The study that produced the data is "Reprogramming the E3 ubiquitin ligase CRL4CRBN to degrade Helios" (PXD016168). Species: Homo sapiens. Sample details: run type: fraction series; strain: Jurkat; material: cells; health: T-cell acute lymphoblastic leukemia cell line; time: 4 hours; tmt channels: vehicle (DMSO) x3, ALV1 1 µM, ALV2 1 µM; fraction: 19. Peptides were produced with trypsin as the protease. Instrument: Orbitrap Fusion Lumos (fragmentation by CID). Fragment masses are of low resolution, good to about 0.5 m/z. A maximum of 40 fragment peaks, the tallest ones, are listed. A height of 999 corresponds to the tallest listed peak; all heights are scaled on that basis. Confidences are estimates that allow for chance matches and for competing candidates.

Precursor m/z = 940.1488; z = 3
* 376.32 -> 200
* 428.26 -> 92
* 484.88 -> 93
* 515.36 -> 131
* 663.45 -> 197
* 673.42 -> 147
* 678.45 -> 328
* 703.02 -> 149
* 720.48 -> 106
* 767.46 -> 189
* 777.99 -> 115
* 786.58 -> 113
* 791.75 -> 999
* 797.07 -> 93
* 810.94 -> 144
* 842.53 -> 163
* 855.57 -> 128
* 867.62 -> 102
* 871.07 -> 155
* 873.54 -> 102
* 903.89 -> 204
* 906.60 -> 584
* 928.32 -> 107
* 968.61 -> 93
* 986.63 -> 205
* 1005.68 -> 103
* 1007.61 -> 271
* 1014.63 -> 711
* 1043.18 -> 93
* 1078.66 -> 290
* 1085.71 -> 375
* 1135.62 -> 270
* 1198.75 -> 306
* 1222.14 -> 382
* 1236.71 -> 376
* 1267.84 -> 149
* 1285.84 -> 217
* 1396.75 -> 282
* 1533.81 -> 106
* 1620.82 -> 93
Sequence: [TMT6plex]-NEAELSLVLSHC[Carbamidomethyl]TGATDGATADK[TMT6plex]
Reliability: high, 99%
Modified residues: a TMT 6/10/11-plex tag on the N-terminus, carbamidomethylation on C12 and a TMT 6/10/11-plex tag on K23; Calculated monoisotopic mass: 2817.4220 Da; Error: +0.9 ppm; Matched intensity: 90%; Bonds covered: 17 of 22; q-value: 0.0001; Source protein: Vacuolar protein sorting-associated protein 16 homolog (VPS16, Q9H269); Protein positions: 806-828; Protein's organism: Homo sapiens; Neutral mass: 2817.425 Da
Explained peaks:
* 376.32 -> 200 "y1"
* 428.26 -> 92 "?"
* 484.88 -> 93 "?"
* 515.36 -> 131 "?"
* 663.45 -> 197 "y4"
* 673.42 -> 147 "b4"
* 678.45 -> 328 "y18+++"
* 703.02 -> 149 "b11-H2O++"
* 720.48 -> 106 "?"
* 767.46 -> 189 "y13++"
* 777.99 -> 115 "?"
* 786.58 -> 113 "b5"
* 791.75 -> 999 "b12++ or y6"
* 797.07 -> 93 "?"
* 810.94 -> 144 "y14++"
* 842.53 -> 163 "b13++"
* 855.57 -> 128 "b6-H2O"
* 867.62 -> 102 "y15++"
* 871.07 -> 155 "b14++"
* 873.54 -> 102 "b6"
* 903.89 -> 204 "?"
* 906.60 -> 584 "y7"
* 928.32 -> 107 "?"
* 968.61 -> 93 "b7-H2O"
* 986.63 -> 205 "b7"
* 1005.68 -> 103 "b17-H2O++"
* 1007.61 -> 271 "y8"
* 1014.63 -> 711 "b17++"
* 1043.18 -> 93 "b18++"
* 1078.66 -> 290 "y9"
* 1085.71 -> 375 "b8"
* 1135.62 -> 270 "y10"
* 1198.75 -> 306 "b9"
* 1222.14 -> 382 "b22++"
* 1236.71 -> 376 "y11"
* 1267.84 -> 149 "b10-H2O"
* 1285.84 -> 217 "b10"
* 1396.75 -> 282 "y12"
* 1533.81 -> 106 "y13"
* 1620.82 -> 93 "y14"